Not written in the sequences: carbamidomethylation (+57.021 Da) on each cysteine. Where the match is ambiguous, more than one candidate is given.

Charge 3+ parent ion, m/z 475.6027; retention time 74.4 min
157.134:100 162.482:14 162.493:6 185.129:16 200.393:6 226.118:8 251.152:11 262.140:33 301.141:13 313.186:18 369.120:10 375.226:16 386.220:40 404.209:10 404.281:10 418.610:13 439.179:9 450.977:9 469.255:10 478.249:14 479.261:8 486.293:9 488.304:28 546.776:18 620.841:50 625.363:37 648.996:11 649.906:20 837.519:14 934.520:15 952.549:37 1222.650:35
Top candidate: AICKDVLHLLDK - 0.99
Modifications: only the fixed ones
Intensity explained: 64%
Backbone bonds with an ion: 7 of 11
Neutral mass: 1423.786 Da
Fragment ions: 157.134 [a2], 185.129 [b2], 251.152 [internal LH], 262.140 [y2], 313.186 [y5^2+], 375.226 [y3], 469.255 [b8^2+], 479.261 [internal HLLD], 488.304 [y4], 620.841 [y10^2+], 625.363 [y5], 837.519 [y7], 952.549 [y8], 1222.650 [y10-H2O]

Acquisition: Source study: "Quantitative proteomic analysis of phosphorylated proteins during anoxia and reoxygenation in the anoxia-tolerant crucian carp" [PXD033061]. The sample originates from Carassius carassius. Sample details: material: brain; extract: phosphopeptides (TiO2 enrichment). Enzymatic digestion was performed using trypsin. Acquired on Q Exactive.